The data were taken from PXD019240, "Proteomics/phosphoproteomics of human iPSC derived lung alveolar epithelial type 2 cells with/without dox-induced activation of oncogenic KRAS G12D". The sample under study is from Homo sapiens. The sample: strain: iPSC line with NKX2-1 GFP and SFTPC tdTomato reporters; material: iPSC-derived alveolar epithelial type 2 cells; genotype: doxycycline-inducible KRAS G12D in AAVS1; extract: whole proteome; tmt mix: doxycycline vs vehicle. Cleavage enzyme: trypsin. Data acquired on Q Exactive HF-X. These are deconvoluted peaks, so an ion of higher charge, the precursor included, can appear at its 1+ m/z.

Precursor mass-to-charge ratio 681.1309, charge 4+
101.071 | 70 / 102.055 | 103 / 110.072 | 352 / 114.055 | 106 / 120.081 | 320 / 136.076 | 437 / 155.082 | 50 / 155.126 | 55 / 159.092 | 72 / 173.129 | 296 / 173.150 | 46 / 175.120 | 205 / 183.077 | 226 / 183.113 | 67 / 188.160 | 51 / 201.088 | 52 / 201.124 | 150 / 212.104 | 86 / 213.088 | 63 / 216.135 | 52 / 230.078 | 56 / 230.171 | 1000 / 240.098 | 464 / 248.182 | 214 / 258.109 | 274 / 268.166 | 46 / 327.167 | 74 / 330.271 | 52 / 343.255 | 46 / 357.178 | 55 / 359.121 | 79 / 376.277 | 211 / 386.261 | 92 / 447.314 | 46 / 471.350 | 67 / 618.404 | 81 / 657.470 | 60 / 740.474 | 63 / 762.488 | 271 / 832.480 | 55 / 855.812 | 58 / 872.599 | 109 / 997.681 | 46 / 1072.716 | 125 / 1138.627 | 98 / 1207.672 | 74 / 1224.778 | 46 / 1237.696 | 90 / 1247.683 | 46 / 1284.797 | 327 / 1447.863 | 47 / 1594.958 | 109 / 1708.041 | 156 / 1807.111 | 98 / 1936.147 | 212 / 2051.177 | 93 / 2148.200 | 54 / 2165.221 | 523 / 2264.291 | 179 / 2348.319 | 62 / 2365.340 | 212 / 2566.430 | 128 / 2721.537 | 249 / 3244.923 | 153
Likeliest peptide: (ac)-ASGVTVNDEVIK(tmt)VFNDMK(tmt)VR [0.99]
Modifications: acetylation on the N-terminus, a TMT 6/10/11-plex tag on K12 and a TMT 6/10/11-plex tag on K18; Formula: C114[13C]8H203N29[15N]2O36S; Theoretical neutral mass: 2720.4937 Da; Mass error: +0.3 ppm; Protein match: Cofilin-2 (CFL2, Q9Y281); Species: Homo sapiens
Marked peaks: imm. E 102.06 | b1 114.06 | imm. F 120.08 | int(VT-CO) 173.13 | y1 175.12 | b2-H2O 183.08 | int(VT-H2O) 183.11 | b2 201.09 | int(VT) 201.12 | int(ND) 230.08 | cleaved tag 230.17 | b3-H2O 240.10 | b3 258.11 | b4 357.18 | int(NDE) 359.12 | int(IK(tmt)) 471.35 | y4 762.49 | y7 1138.63 | y8 1237.70 | y9 1594.96 | y10 1708.04 | y11 1807.11 | y12 1936.15 | y13 2051.18 | y14-NH3 2148.20 | y14 2165.22 | y15 2264.29 | y16-NH3 2348.32 | y16 2365.34